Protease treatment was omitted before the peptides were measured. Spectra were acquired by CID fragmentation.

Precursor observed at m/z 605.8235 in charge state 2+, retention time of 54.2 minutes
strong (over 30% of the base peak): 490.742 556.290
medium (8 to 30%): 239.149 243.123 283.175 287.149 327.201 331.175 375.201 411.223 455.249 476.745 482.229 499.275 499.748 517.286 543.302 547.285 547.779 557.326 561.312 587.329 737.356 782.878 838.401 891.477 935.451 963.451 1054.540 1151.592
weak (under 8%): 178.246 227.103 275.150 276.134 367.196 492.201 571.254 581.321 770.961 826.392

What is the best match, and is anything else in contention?
RYFRMPELV, 99%

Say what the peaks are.
482.229,b7-NH3^2+
490.742,b7^2+
547.285,b8^2+
737.356,b5-NH3
891.477,y7
963.451,b7-NH3
1054.540,y8